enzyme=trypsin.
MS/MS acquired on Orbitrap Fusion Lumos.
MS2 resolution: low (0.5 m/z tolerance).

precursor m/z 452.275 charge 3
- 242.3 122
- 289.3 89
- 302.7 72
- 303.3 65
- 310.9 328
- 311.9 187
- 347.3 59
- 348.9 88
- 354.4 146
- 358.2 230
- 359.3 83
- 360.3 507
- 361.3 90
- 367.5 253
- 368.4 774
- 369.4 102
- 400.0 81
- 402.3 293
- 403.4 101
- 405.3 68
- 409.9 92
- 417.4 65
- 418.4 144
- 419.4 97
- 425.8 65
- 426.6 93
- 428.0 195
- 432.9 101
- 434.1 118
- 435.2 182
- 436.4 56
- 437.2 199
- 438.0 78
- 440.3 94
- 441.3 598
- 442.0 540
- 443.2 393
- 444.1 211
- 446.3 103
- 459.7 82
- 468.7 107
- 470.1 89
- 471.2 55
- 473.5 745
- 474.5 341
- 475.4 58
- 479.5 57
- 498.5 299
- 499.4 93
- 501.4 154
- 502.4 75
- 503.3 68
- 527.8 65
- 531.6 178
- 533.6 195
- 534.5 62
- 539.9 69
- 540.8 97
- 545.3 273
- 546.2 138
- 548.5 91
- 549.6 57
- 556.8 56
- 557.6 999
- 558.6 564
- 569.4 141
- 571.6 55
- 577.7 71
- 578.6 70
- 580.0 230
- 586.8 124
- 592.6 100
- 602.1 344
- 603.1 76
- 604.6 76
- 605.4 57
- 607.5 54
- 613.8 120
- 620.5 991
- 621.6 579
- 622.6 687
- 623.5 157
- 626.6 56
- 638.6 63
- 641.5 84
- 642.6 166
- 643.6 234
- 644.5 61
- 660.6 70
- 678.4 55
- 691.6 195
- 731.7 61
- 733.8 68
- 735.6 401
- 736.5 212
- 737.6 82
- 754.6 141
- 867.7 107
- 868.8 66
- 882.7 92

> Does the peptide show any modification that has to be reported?
The answer is no.

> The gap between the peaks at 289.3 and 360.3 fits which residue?
For a gap of 71.0, the match is alanine (A), with residue mass 71.0.

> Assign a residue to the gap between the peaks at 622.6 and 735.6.
The gap equals 113.0 and corresponds to leucine or isoleucine (L/I), which has a residue mass of 113.1.

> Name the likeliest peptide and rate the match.
LKPAPDIFLAAAK
Estimated confidence: very high
Next best: none found

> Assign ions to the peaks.
y3 289.3; y4 360.3; y5 473.5; y6 620.5; y6(2+) 310.9; y7(2+) 367.5; y11(2+) 557.6; b2 242.3; b6 622.6; b7 735.6; b7(2+) 368.4; b8 882.7; b8(2+) 442.0; b9(2+) 498.5; y4 13C 361.3; b6 13C 623.5; b7 13C 736.5

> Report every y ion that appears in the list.
y3, y4, y5, y6, y7 and y11.

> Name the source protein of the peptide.
Thioredoxin domain-containing protein (SELMODRAFT_79954, D8QYE7), residues 218 to 230 (other genes whose proteins hold it: 1).

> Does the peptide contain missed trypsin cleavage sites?
Missed sites: 0.

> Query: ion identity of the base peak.
The peak at m/z 557.6 belongs to y11(2+), i.e. the last 11 residues (PAPDIFLAAAK), charge 2+.